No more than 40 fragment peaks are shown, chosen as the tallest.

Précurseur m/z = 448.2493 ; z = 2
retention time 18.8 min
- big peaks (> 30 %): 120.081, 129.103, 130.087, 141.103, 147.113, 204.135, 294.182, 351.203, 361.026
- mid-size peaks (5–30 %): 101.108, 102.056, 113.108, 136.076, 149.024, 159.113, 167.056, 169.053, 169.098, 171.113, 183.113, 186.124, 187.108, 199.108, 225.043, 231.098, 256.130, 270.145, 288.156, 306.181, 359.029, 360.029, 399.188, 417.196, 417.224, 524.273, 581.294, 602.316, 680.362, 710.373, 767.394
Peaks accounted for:
147.113 → y1 +K
294.182 → y2 +F
524.273 → y4 +TE
710.373 → y6 +SV
186.124 → b1 +[Carbamidomethyl]-K
602.316 → b5
129.103 → y1-18
130.087 → y1-17
256.130 → b2-17
270.145 → int SVT-18
288.156 → int SVT
417.196 → int SVTE
101.108 → immonium K
102.056 → immonium E
120.081 → immonium F
Suggested sequence: [Carbamidomethyl]-KSVTEFK - 0.40; alternatively K[Carbamidomethyl]SVTEFK - 0.20
The site of the modification is ambiguous.
Observed mass: 894.484 Da

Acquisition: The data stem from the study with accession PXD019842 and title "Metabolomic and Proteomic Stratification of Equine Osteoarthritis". The biological material was derived from Equus caballus. Conditions of this sample: material: synovial fluid; extract: native (no depletion). Peptides were produced with trypsin as the protease. Recorded on Q Exactive.